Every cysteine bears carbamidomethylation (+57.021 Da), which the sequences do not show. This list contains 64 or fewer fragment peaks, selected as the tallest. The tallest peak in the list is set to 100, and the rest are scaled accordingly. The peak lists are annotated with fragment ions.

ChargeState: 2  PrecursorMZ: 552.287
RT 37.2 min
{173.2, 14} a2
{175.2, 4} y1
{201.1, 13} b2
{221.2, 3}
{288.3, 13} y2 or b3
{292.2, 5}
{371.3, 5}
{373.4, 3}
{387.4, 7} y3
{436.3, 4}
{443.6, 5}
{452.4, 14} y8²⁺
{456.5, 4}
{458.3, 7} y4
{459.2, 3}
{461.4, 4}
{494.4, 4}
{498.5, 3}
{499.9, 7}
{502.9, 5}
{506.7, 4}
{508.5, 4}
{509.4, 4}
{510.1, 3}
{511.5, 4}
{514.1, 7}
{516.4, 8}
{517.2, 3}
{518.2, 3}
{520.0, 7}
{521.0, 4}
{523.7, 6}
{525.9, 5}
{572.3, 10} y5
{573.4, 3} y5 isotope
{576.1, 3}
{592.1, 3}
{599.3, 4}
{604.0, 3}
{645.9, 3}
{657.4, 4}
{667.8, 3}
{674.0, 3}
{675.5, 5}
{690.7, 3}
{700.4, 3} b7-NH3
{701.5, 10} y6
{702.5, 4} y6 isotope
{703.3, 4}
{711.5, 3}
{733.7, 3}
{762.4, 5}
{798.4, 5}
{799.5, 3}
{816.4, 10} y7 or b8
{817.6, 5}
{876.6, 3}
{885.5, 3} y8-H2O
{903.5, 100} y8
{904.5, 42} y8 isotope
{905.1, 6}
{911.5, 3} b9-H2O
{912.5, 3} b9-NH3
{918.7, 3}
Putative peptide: SISDENAVLR (prob. 99%)
Modifications: none
Formula: C45H78N14O18
Backbone bonds with an ion: 6 of 9
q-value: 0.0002
Protein's organism: Gallus gallus
Residues the ladder does not order: S1-I2, S3-D4, V8-L9

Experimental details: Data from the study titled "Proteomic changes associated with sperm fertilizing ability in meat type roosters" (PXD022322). This one is from Gallus gallus. Sample conditions: material: spermatozoa. The protein sample was treated with trypsin for digestion. The mass spectrometer used for acquisition was LTQ Orbitrap Velos. Expect fragment mass errors of up to 0.5 m/z.